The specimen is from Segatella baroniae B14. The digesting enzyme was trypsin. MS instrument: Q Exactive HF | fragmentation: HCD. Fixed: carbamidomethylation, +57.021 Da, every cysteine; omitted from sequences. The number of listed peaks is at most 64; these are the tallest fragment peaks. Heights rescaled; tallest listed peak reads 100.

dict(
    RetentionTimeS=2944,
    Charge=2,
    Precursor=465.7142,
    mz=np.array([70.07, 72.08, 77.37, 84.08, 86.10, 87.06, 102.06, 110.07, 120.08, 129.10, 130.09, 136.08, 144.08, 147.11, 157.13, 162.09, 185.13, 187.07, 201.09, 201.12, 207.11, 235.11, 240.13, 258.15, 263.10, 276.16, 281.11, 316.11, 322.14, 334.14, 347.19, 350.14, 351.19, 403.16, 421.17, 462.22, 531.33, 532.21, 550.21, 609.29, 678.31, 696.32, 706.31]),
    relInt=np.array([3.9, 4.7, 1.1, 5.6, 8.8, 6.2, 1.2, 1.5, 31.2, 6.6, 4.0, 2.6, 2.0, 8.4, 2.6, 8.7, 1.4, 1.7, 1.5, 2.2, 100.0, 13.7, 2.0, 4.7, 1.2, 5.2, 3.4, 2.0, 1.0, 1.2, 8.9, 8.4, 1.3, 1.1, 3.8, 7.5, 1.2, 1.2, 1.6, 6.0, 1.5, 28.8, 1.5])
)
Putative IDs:
- SFSFDAEK: 0.99
Molecular formula: C42H59N9O15 | Precursor mass error: +0.8 ppm | Explained intensity: 81% | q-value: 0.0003 | Protein match: Glycosyl hydrolase, family 2 (PBR_0787, D8E0G2) | Residues: 269-276 | Observed mass: 929.414 Da
Peak labels:
- 207.11: a2
- 120.08: immonium F
- 696.32: y6
- 235.11: b2
- 347.19: y3
- 147.11: y1
- 350.14: internal-SFD
- 462.22: y4
- 129.10: y1-H2O
- 609.29: y5
- 84.08: immonium K-NH3
- 276.16: y2
- 258.15: y2-H2O
- 130.09: y1-NH3
- 421.17: internal-SFDA
- 316.11: internal-DAE
- 187.07: internal-DA
- 678.31: y6-H2O
- 201.09: internal-AE
- 334.14: internal-FDA
- 102.06: immonium E
- 263.10: internal-FD
- 322.14: b3